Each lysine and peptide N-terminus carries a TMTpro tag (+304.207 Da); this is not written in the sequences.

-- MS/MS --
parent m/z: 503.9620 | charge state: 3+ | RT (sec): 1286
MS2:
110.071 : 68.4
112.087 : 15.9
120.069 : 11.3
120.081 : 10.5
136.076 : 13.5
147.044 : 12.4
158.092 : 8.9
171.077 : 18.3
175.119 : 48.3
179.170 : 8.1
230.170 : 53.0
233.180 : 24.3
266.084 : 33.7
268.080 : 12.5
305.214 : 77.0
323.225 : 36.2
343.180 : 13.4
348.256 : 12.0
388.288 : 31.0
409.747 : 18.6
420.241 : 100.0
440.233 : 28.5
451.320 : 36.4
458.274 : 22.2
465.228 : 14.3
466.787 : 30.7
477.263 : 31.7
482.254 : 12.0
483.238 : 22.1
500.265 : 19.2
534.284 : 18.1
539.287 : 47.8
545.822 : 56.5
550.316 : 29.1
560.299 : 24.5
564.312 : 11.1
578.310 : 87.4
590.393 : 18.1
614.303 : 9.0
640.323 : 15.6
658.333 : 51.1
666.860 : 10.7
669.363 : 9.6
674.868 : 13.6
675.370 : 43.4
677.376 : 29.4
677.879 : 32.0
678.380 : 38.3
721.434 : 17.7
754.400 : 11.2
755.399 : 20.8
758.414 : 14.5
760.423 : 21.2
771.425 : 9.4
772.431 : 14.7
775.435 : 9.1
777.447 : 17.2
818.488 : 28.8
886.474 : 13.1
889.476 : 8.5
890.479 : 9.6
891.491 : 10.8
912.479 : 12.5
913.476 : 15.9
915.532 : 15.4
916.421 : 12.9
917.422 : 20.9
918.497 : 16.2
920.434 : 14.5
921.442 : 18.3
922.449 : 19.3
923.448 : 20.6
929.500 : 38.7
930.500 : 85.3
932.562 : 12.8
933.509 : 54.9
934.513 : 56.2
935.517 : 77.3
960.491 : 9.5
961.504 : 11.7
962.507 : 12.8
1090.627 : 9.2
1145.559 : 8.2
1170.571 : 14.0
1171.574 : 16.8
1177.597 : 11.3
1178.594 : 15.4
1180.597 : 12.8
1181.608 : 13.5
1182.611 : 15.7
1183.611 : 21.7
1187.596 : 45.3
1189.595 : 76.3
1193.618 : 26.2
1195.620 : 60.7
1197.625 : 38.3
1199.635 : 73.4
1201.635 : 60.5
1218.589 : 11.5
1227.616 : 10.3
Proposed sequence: N[+0.9840]GTPPMRK, confident, 99%
PTMs: deamidation on N1
Calculated monoisotopic mass: 1508.8630 Da
Protein match: Splicing factor 3B subunit 1 (SF3B1, O75533)
Precursor neutral mass: 1508.864 Da
Residues whose order the peaks leave open: P4-R7
Peaks accounted for: 112.087 [R-NH3 immonium], 305.214 [intact tag], 409.747 [y(4)-NH3++], 420.241 [b(1)+], 451.320 [y(1)+], 458.274 [y(5)-NH3++], 466.787 [y(5)++], 477.263 [b(2)+], 482.254 [int(PPMR)], 545.822 [y(7)++], 550.316 [a(3)+], 560.299 [b(3)-H2O+], 578.310 [b(3)+], 590.393 [y(2)-NH3+], 658.333 [b(4)-NH3+], 721.434 [y(3)-NH3+], 754.400 [b(5)-H2O+], 818.488 [y(4)-NH3+], 915.532 [y(5)-NH3+], 932.562 [y(5)+], 1090.627 [y(7)+]

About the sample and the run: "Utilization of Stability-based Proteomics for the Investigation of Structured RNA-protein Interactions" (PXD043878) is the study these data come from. Species: Homo sapiens. Sample conditions: strain: LNCaP; material: nuclear lysate. The enzyme used for digestion was trypsin. The fragmentation method was HCD, and the measurements were made on Orbitrap Exploris 480.